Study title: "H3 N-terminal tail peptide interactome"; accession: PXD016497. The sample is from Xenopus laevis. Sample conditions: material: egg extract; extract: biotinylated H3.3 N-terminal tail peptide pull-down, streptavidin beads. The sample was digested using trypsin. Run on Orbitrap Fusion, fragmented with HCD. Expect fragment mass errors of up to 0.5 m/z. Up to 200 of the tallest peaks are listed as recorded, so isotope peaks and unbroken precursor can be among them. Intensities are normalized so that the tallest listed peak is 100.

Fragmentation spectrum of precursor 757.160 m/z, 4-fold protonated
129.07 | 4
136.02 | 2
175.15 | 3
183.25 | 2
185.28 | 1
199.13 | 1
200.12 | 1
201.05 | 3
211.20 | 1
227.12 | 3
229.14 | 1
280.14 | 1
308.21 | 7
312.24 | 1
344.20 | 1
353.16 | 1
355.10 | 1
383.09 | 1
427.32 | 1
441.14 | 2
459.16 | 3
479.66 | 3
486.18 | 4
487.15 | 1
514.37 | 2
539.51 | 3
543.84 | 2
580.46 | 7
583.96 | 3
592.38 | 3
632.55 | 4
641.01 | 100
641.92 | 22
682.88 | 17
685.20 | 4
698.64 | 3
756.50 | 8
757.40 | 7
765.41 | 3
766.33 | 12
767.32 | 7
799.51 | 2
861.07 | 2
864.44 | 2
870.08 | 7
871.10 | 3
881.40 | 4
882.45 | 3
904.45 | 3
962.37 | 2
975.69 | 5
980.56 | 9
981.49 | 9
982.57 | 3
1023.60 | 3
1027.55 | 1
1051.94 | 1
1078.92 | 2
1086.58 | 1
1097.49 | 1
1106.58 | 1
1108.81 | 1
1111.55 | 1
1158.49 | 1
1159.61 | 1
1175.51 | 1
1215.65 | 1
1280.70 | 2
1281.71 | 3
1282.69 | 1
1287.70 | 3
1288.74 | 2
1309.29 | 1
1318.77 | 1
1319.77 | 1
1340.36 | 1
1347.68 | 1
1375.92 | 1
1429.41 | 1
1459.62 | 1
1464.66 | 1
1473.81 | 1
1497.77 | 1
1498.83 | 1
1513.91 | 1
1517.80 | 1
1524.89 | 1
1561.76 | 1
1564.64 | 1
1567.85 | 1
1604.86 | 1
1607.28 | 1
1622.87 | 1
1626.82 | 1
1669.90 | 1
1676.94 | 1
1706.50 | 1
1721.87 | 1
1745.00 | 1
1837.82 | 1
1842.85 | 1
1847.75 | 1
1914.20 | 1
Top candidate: AKPSSVDPVVPPIPMN(deam)DPPPGFRDILLR, probable, 85%; alternatively something unlisted, unlikely, 15%
Formula: C138H221N35O39S
Share of listed intensity explained: 52%
Protein's organism: Xenopus laevis
Marked peaks: 175.15 is y_1, 201.05 is y_3++, 514.37 is y_4, 539.51 is b_11++, 543.84 is y_9++, 580.46 is y_15+++, 592.38 is y_10++, 641.01 is y_11++, 682.88 is y_18+++, 685.20 is b_7, 698.64 is y_12++, 765.41 is b_8-NH3, 870.08 is y_15++, 881.40 is b_9, 882.45 is b_9 isotope, 980.56 is b_10, 1023.60 is y_18++, 1287.70 is b_13, 1288.74 is b_13 isotope